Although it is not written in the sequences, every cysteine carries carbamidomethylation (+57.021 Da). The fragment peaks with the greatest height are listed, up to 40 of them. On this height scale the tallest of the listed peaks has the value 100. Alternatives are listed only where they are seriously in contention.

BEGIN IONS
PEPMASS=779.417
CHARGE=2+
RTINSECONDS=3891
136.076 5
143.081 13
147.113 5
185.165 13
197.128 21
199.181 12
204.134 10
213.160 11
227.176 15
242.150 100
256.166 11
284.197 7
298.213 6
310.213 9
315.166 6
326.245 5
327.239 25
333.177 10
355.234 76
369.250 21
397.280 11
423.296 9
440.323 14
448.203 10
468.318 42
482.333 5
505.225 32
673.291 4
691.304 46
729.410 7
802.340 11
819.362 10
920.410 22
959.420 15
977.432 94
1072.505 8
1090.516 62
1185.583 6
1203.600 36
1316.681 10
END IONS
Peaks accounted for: y1 at 147.113, y2 at 204.134, y3 at 333.177, y4 at 448.203, y5 at 505.225, y6 at 691.304, y7 at 819.362, y8 at 920.410, y9 at 977.432, y10 at 1090.516, y11 at 1203.600, y12 at 1316.681, b2 at 143.081, b3 at 242.150, b4 at 355.234, b5 at 468.318, y3-H2O at 315.166, y6-H2O at 673.291, y7-NH3 at 802.340, y9-H2O at 959.420, y10-H2O at 1072.505, y11-H2O at 1185.583, a4 at 327.239, a5 at 440.323, int VI-CO at 185.165, int IL-CO at 199.181, int VI at 213.160, int IL at 227.176, int AVI at 284.197, int VIL at 326.245, int AVIL at 397.280
Rank 1: AAVILIGTQWGDEGK (almost certain, 99%)
PTMs: none; Elemental formula: C70H112N18O22; Theoretical neutral mass: 1556.8199 Da; Bonds covered: 13 of 14; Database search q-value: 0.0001; Measured neutral mass: 1556.819 Da; Order taken from the database: none

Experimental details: The sample comes from Dehalobacter restrictus. The protease here was trypsin. Fragment spectra were generated by HCD and measured on Orbitrap Exploris 480.